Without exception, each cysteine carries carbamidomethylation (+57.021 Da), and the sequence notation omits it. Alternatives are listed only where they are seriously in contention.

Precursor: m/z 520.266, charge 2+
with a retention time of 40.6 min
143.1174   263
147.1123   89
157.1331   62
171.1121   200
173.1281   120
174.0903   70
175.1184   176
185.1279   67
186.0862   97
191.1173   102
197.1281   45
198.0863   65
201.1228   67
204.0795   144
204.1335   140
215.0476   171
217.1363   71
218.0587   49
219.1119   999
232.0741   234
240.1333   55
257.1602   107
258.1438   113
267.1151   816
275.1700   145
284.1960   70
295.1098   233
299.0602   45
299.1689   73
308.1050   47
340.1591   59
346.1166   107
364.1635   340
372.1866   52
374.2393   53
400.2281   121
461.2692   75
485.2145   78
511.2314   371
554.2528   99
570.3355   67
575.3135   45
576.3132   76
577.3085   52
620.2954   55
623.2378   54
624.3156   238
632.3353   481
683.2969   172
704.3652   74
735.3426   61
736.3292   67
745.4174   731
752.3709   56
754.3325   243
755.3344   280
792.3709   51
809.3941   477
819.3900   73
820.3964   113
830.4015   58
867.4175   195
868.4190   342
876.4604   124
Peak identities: y1+ +K 147.1123 | y2+ +Q 275.1700 | y3+ +V 374.2393 | y4+ +S 461.2692 | y5+ +N 575.3135 | y6+ +G 632.3353 | y7+ +I 745.4174 | y8+ +M 876.4604 | b2+ +YM 295.1098 | y2-H2O+ 257.1602 | y2-NH3+ 258.1438 | a2+ 267.1151 | internal-IGNS 372.1866
Proposed sequence: YMIGNSVQK
Estimated probability: 0.99
Modified residues: none
Elemental formula: C45H74N12O14S
Calculated mass: 1038.5168 Da
Cleavages seen: 8 of 8
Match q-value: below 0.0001
Species: Homo sapiens
Measured neutral mass: 1038.517 Da

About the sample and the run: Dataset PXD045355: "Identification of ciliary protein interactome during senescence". The sample originates from Homo sapiens. The study asks how the ciliary protein FBF1 moves from the ciliary base to the nucleus during senescence in stressed renal epithelial cells. BirA-based proximity labelling with FBF1 as bait (compared with BirA alone) was done in unirradiated cells and 10 days after ionizing radiation. APEX2 proximity labelling with CENEXIN1 (ODF2) as bait (compared with APEX2 alone) identified further interactors. Experimental condition: strain: RPTEC/TERT1; material: renal proximal tubular epithelial cells; genotype: APEX2 only; extract: streptavidin enrichment of biotinylated proteins. enzyme=trypsin. These spectra were measured on Q Exactive.